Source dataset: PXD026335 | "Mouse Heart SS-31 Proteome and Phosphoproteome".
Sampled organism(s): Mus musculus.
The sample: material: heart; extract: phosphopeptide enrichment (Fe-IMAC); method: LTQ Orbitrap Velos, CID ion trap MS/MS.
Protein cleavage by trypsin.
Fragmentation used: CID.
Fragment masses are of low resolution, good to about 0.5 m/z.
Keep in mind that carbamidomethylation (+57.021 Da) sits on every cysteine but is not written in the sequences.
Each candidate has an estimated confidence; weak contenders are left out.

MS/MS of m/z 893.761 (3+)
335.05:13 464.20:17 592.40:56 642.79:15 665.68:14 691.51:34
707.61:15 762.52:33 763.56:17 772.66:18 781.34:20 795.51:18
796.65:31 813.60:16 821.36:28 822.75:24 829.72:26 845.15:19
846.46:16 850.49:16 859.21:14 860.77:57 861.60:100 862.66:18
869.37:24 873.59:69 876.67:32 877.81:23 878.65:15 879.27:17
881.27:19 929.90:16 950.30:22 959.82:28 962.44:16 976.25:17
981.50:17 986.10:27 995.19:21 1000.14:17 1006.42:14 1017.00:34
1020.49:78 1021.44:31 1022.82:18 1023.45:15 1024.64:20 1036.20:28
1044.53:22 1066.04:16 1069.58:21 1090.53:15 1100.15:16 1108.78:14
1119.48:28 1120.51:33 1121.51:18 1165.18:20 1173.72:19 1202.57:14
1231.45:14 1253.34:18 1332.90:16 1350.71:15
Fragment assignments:
  464.20 y3
  592.40 y4
  691.51 y5
  762.52 y6
  1020.49 y8
  1119.48 y9
  1024.64 y17^2
  1202.57 b10
  781.34 b13^2
  959.82 b16^2
  995.19 b17^2
  1044.53 b18^2
  1108.78 b19^2
  707.61 b12-H2O^2
  1253.34 b21^2 or y21-H2O^2
  763.56 y6 13C
  1021.44 y8 13C
ID: (fo)-KKMESDLTQLQTEVEEAVQECR
Chance of being right: 0.70
Observed mass: 2678.261 Da